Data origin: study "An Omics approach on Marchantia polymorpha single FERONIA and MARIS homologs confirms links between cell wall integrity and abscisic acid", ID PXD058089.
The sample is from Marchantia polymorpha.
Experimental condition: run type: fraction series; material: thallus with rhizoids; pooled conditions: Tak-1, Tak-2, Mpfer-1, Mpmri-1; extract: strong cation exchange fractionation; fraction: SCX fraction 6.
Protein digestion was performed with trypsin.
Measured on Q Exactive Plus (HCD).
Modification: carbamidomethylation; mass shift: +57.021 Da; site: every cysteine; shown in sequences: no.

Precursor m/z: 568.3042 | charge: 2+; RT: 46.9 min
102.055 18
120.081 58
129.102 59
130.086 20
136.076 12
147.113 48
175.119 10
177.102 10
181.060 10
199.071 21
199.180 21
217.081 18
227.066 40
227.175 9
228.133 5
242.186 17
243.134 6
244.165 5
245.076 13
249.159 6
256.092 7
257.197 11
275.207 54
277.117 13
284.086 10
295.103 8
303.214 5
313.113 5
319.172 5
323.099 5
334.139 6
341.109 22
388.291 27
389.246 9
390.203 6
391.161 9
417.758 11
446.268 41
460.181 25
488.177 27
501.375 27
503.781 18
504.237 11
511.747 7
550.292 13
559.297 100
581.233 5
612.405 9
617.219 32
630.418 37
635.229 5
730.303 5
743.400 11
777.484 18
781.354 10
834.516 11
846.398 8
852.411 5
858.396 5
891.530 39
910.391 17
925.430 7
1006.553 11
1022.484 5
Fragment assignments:
| m/z | ion |
|---|---|
| 559.297 | p-18^2+ |
| 129.102 | y1-18 |
| 120.081 | imm. F |
| 275.207 | y2 |
| 147.113 | y1 |
| 446.268 | y8^2+ |
| 227.066 | b2-18 |
| 891.530 | y8 |
| 630.418 | y5 |
| 617.219 | b6-18 |
| 388.291 | y3 |
| 488.177 | b5-18 |
| 501.375 | y4 |
| 341.109 | b4-18 |
| 199.180 | int(II-28) |
| 130.086 | y1-17 |
| 503.781 | y9^2+ |
| 102.055 | a1 |
| 217.081 | a2 |
| 777.484 | y6 |
| 242.186 | int(IK) |
| 245.076 | b2 |
| 277.117 | int(FE) |
| 257.197 | y2-18 |
| 1006.553 | y9 |
| 417.758 | y7^2+ |
| 284.086 | b3-18 |
| 227.175 | int(II) |
| 391.161 | int(GGFE) |
| 389.246 | y6^2+ |
| 612.405 | y5-18 |
| 334.139 | int(GFE) |
| 243.134 | int(EI) |
| 390.203 | int(FEI) |
| 730.303 | b7-18 |
| 635.229 | b6 |
Assignment: EDGGFEIIKK
Confidence: 99%
Chemical formula: C51H82N12O17 | Precursor error: +1.5 ppm | Explained intensity: 77% | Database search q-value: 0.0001